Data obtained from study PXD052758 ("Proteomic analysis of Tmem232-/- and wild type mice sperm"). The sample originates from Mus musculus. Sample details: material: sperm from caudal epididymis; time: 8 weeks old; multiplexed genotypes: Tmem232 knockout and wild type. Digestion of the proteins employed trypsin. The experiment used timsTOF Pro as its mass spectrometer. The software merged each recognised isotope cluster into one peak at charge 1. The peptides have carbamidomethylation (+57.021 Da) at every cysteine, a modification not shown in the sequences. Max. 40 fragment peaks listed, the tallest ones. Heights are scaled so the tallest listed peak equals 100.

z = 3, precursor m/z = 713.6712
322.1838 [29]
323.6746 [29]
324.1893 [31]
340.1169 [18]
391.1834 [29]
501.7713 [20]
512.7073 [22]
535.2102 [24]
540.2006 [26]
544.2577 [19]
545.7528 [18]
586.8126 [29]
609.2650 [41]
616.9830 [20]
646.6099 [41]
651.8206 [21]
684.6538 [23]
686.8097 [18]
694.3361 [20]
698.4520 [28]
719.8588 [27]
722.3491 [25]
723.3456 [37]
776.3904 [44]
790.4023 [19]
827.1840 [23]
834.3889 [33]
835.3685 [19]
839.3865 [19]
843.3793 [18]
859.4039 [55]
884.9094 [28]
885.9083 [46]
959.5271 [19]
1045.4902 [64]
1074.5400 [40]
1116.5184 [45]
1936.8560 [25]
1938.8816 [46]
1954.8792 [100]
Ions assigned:
m/z 322.1838: y2
m/z 609.2650: y5
m/z 722.3491: y6
m/z 859.4039: y7
m/z 1045.4902: y8
m/z 1116.5184: y9
m/z 834.3889: y14²⁺
m/z 884.9094: y15²⁺
m/z 1954.8792: y16
m/z 535.2102: y4-NH3
m/z 1936.8560: y16-H2O
m/z 843.3793: b15-NH3²⁺
Putative IDs:
- ALWTN(+0.98)DHALAWHLGDDFR	70%
Measured neutral mass: 2137.992 Da